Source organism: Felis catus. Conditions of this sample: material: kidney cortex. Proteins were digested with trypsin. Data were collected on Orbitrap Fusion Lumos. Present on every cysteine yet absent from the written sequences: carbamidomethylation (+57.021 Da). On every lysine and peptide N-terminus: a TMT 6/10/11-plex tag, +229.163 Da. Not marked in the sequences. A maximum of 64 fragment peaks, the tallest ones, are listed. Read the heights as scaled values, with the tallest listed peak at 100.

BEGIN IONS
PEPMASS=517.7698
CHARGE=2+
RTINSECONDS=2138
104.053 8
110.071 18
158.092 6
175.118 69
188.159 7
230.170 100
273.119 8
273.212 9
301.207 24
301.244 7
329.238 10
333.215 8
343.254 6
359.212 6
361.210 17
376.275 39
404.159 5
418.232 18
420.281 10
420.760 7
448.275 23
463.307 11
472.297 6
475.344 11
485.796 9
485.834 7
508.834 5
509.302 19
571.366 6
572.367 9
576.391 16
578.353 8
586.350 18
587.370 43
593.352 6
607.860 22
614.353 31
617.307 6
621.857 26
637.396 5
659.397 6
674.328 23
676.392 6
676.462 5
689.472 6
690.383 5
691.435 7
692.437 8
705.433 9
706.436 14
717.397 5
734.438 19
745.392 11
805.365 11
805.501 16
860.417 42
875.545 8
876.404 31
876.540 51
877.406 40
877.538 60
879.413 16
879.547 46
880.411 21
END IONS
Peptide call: MGPVMDR
Confidence: highly likely
Modified residues: only the fixed ones | Formula: C40[13C]4H76N11[15N]O12S2 | Intensity explained: 31% | Cleavages seen: 5 of 6 | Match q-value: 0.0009 | Order not shown by the fragments: P3-V4
Peak identities: [(104.053, "imm(M)"), (158.092, "y1-17"), (175.118, "y1"), (230.170, "whole tag"), (273.119, "y2-17"), (333.215, "a1"), (361.210, "b1"), (404.159, "y3-17"), (418.232, "b2"), (614.353, "b4"), (617.307, "y5"), (674.328, "y6"), (717.397, "a5"), (745.392, "b5"), (860.417, "b6")]